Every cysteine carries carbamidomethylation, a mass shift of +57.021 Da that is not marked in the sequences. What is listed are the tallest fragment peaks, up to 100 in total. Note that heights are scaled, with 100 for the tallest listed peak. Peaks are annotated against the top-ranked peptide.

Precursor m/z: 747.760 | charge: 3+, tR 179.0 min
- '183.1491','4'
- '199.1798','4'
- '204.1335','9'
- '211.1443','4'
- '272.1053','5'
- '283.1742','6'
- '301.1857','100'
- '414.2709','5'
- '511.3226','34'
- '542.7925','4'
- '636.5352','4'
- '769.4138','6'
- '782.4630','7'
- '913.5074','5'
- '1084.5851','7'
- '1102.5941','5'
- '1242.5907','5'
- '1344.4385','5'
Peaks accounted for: y2 +GK = 204.13 | y3 +P = 301.19 | y4 +L = 414.27 | y5 +P = 511.32 | y8 +ASI = 782.46 | y9 +M = 913.51 | b7 = 769.41 | b10 +FVS = 1102.59 | y3-H2O = 283.17 | b10-H2O = 1084.59 | b10-H2O^2+ = 542.79 | int. IP-CO = 183.15 | int. IP = 211.14
Suggested sequence: AAQKLEQFVSILMASIPLPGK
How sure: 0.90
PTMs: none; Elemental formula: C103H173N25O28S; Monoisotopic mass: 2240.2603 Da; Explained intensity: 90%; Bond coverage: 8 of 20; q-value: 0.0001; Organism: Felis catus; Residues whose order the peaks leave open: A1-Q7, F8-S10, A14-I16, G20-K21

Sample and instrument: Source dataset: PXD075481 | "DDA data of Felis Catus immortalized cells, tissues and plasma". The sample comes from Felis catus. Tissue homogenized in 8 M urea, reduced (TCEP), alkylated (iodoacetamide), trypsin digested, C18 cleaned; nanoLC DDA on Q Exactive HF, mostly 4 h gradients, three replicate runs per tissue. Recorded for this sample: material: brain tissue; health: healthy. The sample was digested using trypsin. Acquisition: HCD on Q Exactive HF.